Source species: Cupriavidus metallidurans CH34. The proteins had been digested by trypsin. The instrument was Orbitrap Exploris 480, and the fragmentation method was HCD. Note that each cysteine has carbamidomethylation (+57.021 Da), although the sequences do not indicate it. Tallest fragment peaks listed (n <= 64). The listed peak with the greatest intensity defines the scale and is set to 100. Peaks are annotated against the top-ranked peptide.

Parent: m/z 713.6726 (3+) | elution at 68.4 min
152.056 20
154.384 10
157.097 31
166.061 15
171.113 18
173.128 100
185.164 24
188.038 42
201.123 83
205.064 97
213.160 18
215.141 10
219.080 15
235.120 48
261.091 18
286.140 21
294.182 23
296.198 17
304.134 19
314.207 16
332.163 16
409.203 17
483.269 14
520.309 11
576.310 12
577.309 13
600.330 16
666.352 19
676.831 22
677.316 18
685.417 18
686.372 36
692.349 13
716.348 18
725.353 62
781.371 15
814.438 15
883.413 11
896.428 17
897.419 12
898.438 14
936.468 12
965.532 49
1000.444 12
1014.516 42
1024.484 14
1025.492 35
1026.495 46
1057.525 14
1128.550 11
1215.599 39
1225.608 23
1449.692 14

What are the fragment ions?
205.064 is b2, 294.182 is y2, 304.134 is b3, 409.203 is y3, 666.352 is y5, 676.831 is y11^2, 716.348 is y12-H2O^2, 725.353 is y12^2, 781.371 is y6, 1057.525 is y8, 1128.550 is y9, 1215.599 is y10, 1449.692 is y12

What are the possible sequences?
- GM(+15.99)VASLDPHSAYLDEKDFK, probability 0.99